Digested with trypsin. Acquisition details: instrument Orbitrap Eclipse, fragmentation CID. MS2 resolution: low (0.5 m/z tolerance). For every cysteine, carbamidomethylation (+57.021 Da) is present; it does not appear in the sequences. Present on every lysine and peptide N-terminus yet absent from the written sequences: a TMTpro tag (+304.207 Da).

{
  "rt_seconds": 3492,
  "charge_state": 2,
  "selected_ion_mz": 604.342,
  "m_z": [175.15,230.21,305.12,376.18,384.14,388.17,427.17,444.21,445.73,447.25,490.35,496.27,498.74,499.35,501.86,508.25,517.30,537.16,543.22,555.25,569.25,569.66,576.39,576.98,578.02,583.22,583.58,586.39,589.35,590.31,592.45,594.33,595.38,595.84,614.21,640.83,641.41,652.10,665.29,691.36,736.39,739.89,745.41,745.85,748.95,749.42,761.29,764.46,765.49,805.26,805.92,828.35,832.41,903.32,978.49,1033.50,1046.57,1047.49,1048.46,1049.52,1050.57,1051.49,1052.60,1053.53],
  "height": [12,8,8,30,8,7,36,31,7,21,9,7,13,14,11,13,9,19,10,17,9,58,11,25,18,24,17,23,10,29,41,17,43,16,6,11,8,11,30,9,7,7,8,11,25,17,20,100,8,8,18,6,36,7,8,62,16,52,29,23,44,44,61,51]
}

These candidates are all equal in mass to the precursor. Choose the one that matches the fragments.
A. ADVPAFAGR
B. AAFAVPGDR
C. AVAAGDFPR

It's B: AAFAVPGDR. Match counts for b and y ions: 5 for A, 12 for B and 4 for C.

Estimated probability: 0.99
Peak identities:
175.15: y1
376.18: b1
427.17: y4-NH3
444.21: y4
447.25: b2
543.22: y5
576.39: b3-H2O
594.33: b3
595.38: p-H2O(2+)
614.21: y6
665.29: b4
736.39: a5
761.29: y7
764.46: b5
765.49: b5+i
832.41: y8
1033.50: b8